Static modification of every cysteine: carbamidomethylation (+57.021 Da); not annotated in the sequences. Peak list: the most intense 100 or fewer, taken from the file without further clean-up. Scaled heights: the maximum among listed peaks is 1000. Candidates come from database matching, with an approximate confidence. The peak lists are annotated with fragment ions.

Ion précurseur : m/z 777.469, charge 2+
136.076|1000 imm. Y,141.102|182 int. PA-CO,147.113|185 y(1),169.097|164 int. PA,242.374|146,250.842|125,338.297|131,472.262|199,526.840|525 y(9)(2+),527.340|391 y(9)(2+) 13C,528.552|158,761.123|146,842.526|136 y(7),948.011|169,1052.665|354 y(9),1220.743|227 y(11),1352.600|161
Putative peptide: GLYPAPLK(prop)IIDAVK
How sure: 30%
Other candidates: GLYPAPLKIIDAVK(prop) 5%
The fragments leave the site open.

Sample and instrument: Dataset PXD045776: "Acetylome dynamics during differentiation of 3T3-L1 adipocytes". Material from Mus musculus was analysed. Sample conditions: strain: 3T3-L1; material: differentiating adipocyte cells; extract: acetyl-lysine peptide immunoaffinity enrichment. Digestion: trypsin. Measured on Q Exactive HF.